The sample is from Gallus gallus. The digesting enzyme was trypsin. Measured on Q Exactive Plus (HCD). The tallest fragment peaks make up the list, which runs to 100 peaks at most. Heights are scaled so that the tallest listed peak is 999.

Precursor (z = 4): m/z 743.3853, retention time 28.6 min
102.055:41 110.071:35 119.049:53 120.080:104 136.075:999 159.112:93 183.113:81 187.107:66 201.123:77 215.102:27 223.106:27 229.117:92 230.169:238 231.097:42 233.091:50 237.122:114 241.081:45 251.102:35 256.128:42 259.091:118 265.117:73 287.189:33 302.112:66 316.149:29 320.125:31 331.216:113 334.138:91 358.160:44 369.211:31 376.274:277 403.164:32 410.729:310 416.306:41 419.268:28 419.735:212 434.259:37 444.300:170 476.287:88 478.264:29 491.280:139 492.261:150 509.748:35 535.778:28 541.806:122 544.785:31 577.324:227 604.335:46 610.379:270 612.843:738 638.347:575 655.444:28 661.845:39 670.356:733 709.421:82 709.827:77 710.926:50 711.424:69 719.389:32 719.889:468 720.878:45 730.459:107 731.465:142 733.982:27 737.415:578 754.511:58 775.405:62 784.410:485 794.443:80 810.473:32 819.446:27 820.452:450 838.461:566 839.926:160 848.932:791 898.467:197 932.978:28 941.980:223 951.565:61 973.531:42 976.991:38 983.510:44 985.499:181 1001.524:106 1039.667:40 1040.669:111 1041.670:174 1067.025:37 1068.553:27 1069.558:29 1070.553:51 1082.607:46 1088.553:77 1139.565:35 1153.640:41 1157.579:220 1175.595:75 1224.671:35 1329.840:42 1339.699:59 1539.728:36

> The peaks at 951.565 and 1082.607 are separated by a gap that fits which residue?
The residue matching the gap of 131.042 is methionine (M), residue mass 131.040.

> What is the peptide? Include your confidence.
[+229.1629]-GFGFVTYSSVEEVDAAMNARPHK[+229.1629]
Confidence in the match: very strong
Runners-up: none found

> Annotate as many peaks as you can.
y1 +K[+229.1629] (376.274) | y3 +PH (610.379) | y5^2+ +AR (419.268) | y6 +N (951.565) | y6^2+ (476.287) | y7 +M (1082.607) | y7^2+ (541.806) | y8 +A (1153.640) | y8^2+ (577.324) | y9 +A (1224.671) | y9^2+ (612.843) | y10 +D (1339.699) | y10^2+ (670.356) | y11^2+ +V (719.889) | y12^2+ +E (784.410) | y13^2+ +E (848.932) | y14^2+ +V (898.467) | y15^2+ +S (941.980) | y16^2+ +S (985.499) | y17^2+ +Y (1067.025) | b1 +[+229.1629]-G (287.189) | b2 +F (434.259) | b3 +G (491.280) | b4 +F (638.347) | b5 +V (737.415) | b6 +T (838.461) | b7 +Y (1001.524) | b8 +S (1088.553) | b9 +S (1175.595) | y9-NH3^2+ (604.335) | y10-NH3^2+ (661.845) | y12-H2O^2+ (775.405) | y13-H2O^2+ (839.926) | y15-H2O^2+ (932.978) | y16-NH3^2+ (976.991) | b6-H2O (820.452) | b7-H2O (983.510) | b8-H2O (1070.553) | b9-H2O (1157.579) | a5 (709.421) | a6 (810.473) | a7 (973.531) | int. SV-CO (159.112) | int. VT-H2O (183.113) | int. SV (187.107) | int. VT (201.123) | int. VD (215.102) | int. YS-CO (223.106) | int. VE (229.117) | int. EE-CO (231.097) | int. YS-H2O (233.091) | int. TY-CO (237.122) | int. EE-H2O (241.081) | int. YS (251.102) | int. EE (259.091) | int. TY (265.117) | int. SVE (316.149) | int. VEE (358.160) | imm. E (102.055) | imm. H (110.071) | imm. F (120.080) | imm. Y (136.075) | tag ion (230.169)

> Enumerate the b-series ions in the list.
b1, b2, b3, b4, b5, b6, b7, b8 and b9.

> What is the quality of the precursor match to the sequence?
We calculate m/z 743.3851, so the error is +0.3 ppm.

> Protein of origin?
Heteroous nuclear ribonucleoprotein A1 (HNRNPA1, A0A8V0ZRC6), residues 56 to 78 (not unique: other genes encoding it, 1).